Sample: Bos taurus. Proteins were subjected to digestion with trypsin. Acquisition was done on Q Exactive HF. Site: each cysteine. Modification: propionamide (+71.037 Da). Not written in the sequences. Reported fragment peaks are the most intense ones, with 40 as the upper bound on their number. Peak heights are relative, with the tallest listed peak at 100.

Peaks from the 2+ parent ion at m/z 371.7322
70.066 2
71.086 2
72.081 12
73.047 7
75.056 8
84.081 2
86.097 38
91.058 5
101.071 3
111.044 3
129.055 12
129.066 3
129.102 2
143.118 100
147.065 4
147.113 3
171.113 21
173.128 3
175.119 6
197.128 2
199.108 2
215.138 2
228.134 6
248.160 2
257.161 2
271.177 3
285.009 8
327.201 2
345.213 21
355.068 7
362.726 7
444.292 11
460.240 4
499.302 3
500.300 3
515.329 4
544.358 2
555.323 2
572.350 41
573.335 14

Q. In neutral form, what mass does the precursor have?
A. From (m/z − 1.00728) × 2 we get 741.450 Da.

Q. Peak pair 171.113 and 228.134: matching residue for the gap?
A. The gap amounts to 57.021; the matching residue is glycine (G) at residue mass 57.021.

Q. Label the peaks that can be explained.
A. [(72.081, "immonium V"), (86.097, "immonium L/I"), (101.071, "GA-CO internal"), (129.066, "GA internal"), (143.118, "a2"), (171.113, "b2"), (175.119, "y1"), (228.134, "b3"), (257.161, "y2-NH3"), (362.726, "precursor-H2O++"), (444.292, "y4"), (515.329, "y5"), (555.323, "y6-NH3"), (572.350, "y6")]

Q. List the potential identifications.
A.
* GIGAGIVR (95%)

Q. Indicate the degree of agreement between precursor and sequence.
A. The m/z calculates to 371.7321, so the error is +0.2 ppm.

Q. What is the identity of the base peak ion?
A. It is a2 at m/z 143.118: the first 2 residues (GI), charge 1+, minus CO.

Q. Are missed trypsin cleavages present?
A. Zero.

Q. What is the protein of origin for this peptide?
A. L-fucose dehydrogenase (HSD17B14, Q9MYP6), residues 20 to 27.